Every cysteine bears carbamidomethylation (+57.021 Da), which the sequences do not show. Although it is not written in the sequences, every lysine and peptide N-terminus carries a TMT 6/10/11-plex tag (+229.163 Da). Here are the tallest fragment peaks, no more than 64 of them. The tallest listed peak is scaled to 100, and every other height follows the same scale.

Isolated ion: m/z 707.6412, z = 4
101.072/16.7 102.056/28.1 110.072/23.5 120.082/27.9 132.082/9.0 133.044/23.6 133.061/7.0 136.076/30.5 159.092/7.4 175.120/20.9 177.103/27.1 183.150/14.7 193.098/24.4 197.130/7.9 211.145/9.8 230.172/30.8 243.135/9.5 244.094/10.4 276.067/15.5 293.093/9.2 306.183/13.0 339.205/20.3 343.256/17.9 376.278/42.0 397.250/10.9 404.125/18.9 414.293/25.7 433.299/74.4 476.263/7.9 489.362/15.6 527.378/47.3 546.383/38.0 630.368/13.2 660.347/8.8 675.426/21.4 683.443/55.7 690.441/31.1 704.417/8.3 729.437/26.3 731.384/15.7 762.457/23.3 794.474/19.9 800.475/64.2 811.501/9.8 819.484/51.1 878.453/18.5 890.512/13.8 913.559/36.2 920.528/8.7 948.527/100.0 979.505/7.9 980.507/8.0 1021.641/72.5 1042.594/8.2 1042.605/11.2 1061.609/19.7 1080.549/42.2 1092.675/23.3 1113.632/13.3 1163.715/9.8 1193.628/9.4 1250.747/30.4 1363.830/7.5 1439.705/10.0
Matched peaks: y1 376.278, y2 433.299, y3 546.383, y4 683.443, y5 811.501, y7 1021.641, y8 1092.675, y9 1163.715, y10 1250.747, y11 1363.830, b1 343.256, b2 414.293, b3 527.378, b4 690.441, b5 819.484, b6 948.527, b7 1061.609, y5-17 794.474, a6 920.528, internal PI-28 183.150, internal PI 211.145, internal EI 243.135, internal DQ 244.094, internal CD 276.067, internal PIQ 339.205, internal CDQ 404.125, internal PIQH 476.263, immonium Q 101.072, immonium E 102.056, immonium H 110.072, immonium C(cam) 133.044, immonium Y 136.076, tag ion 230.172
Candidate sequences:
1. IAIYEEICDQLSAAPIQHIGK (99%)
PTMs: only the fixed ones
Calculated mass: 2826.5355 Da
Backbone bonds with an ion: 17 of 20
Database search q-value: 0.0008
Species: Cupriavidus necator
Stretches of unproven order: C8-Q10, P15-I16

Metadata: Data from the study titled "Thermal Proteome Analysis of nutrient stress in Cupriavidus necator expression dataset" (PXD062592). The sample was taken from Cupriavidus necator H16. Conditions of this sample: strain: H16; material: cells. Proteins were digested with trypsin. Data acquired on Q Exactive. Charge deconvolution was applied to those fragments whose charge was readable.